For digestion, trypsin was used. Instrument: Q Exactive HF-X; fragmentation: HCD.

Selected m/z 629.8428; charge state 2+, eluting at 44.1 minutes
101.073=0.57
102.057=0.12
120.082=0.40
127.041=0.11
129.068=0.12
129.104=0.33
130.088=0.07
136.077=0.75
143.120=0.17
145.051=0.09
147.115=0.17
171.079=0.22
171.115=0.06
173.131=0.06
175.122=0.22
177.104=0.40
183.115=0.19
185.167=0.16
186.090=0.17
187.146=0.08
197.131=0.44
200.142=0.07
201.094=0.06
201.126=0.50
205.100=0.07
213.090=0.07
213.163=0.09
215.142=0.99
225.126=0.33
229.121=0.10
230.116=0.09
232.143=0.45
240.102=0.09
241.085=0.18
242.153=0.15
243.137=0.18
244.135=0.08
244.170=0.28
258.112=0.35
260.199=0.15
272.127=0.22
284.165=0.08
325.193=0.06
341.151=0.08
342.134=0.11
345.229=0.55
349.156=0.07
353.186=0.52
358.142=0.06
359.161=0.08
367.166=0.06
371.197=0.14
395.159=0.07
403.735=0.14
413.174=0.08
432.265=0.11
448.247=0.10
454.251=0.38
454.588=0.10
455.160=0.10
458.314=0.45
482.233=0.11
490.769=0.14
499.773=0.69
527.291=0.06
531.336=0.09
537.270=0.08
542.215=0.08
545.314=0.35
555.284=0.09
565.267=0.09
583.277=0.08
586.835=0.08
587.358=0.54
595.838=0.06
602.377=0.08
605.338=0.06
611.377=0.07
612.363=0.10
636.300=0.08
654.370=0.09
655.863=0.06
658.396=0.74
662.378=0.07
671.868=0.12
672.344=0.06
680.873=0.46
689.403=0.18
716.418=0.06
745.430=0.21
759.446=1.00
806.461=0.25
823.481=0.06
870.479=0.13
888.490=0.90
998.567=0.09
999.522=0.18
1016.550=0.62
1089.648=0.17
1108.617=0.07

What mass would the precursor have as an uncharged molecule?
1257.671 Da = 2 × (m/z − 1.00728).

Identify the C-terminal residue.
Arginine, written R.

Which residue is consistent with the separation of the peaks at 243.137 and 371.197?
The gap amounts to 128.060; the matching residue is glutamine (Q) at residue mass 128.059.

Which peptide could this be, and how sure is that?
EIQETAEILGR
Match confidence: very strong, 99%

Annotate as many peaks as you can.
Q immonium 101.07 | a_1 102.06 | internal-LG-CO 143.12 | internal-LG 171.12 | y_1 175.12 | a_2 215.14 | b_2-H2O 225.13 | internal-QE-CO 230.12 | y_2 232.14 | internal-QE-H2O 240.10 | internal-IQ 242.15 | b_2 243.14 | internal-QE 258.11 | internal-QET-H2O 341.15 | y_3 345.23 | b_3-H2O 353.19 | internal-QET 359.16 | b_3 371.20 | y_4 458.31 | b_4-H2O 482.23 | y_9-H2O 2+ 499.77 | b_5-H2O 583.28 | y_5 587.36 | y_6 658.40 | y_7 759.45 | y_8-H2O 870.48 | y_8 888.49 | y_9-NH3 999.52 | y_9 1016.55

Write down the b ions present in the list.
b2 and b3.

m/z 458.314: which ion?
That's y_4 at m/z 458.314, in other words the last 4 residues (ILGR), charge 1+.

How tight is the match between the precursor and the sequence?
The error is +11.6 ppm, given a calculated m/z of 629.8355.

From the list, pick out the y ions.
y1, y2, y3, y4, y5, y6, y7, y8 and y9.